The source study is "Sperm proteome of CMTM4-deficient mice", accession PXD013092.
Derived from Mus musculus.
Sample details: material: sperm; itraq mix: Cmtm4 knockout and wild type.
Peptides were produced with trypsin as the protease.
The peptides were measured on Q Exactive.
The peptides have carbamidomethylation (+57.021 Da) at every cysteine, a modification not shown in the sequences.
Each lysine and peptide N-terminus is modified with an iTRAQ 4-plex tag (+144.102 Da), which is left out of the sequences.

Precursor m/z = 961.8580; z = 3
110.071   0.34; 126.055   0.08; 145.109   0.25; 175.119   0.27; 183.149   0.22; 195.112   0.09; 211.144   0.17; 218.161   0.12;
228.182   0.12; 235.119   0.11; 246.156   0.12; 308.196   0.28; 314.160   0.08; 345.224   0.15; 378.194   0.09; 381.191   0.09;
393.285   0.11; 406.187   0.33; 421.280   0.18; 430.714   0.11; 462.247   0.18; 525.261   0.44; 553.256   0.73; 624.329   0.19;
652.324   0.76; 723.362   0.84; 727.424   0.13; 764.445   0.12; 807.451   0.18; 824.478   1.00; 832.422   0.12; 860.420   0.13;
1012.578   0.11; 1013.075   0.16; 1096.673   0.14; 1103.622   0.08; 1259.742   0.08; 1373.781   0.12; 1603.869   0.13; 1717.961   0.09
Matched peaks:
* 110.071 = immonium H
* 145.109 = cleaved tag
* 175.119 = y1
* 183.149 = internal PI-CO
* 195.112 = internal PP
* 211.144 = internal PI
* 218.161 = a1
* 235.119 = internal HP
* 246.156 = b1
* 308.196 = internal PPI
* 345.224 = y3
* 378.194 = a2
* 381.191 = internal PPW
* 406.187 = b2
* 421.280 = internal PPII
* 430.714 = b6²⁺
* 525.261 = a3
* 553.256 = b3
* 624.329 = a4
* 652.324 = b4
* 723.362 = b5
* 727.424 = y6
* 807.451 = y7-NH3
* 824.478 = y7
* 832.422 = a6
* 860.420 = b6
* 1012.578 = y16²⁺
* 1013.075 = y16²⁺ isotope
* 1096.673 = y8
* 1259.742 = y9
* 1373.781 = y10
* 1603.869 = y12
Putative IDs:
1. TCFVAHPPIITENYKPPWVGLR, probability 99%
PTMs: only the fixed ones; Chemical formula: C130[13C]6H207N33[15N]2O32S; Monoisotopic mass: 2882.5509 Da; Precursor error: +0.4 ppm; Matched intensity: 90%; Backbone bonds with an ion: 14 of 21; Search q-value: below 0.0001; Precursor neutral mass: 2882.552 Da; Order taken from the database: P7-I10, T11-E12, P17-V19, G20-L21